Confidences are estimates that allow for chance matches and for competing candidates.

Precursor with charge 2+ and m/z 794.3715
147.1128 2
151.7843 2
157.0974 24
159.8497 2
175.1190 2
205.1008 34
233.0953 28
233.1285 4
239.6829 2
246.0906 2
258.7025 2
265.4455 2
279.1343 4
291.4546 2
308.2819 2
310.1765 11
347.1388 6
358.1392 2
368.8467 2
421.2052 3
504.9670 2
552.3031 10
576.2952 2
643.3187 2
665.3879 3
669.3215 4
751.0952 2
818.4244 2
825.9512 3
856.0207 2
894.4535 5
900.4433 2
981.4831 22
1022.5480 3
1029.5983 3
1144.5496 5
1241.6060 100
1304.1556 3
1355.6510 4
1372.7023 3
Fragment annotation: 147.1128: y1 | 310.1765: y2 | 552.3031: y4 | 665.3879: y5 | 894.4535: y7 | 981.4831: y8 | 1144.5496: y9 | 1241.6060: y10 | 1355.6510: y11 | 233.0953: b2 | 347.1388: b3 | 421.2052: y3-H2O | 669.3215: y11-H2O^2+ | 205.1008: a2 | 246.0906: MN internal
ID: TMNPYSNDILEYK [99%]
Chemical formula: C70H106N16O24S; Theoretical neutral mass: 1586.7287 Da; Share of listed intensity explained: 74%; Backbone bonds with an ion: 9 of 12; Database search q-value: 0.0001; Protein: Centrosomal protein of 41 kDa (Cep41, Q99NF3); Organism: Mus musculus; Residues the ladder does not order: T1-M2, N7-D8, L10-E11

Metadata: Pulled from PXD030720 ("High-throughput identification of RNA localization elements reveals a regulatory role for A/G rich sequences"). Taxon: Mus musculus. Desthiobiotinylated in vitro transcribed RNA probes on streptavidin beads incubated with differentiated CAD or N2a cell lysate; eluates TCA-precipitated, microwave-assisted trypsin digestion; nanoAcquity UPLC with Q Exactive, HCD; MaxQuant label-free. The proteins were cleaved with trypsin. The experiment used Q Exactive HF as its mass spectrometer. Processing: isotope clusters collapsed and converted to charge 1; other peaks left as measured.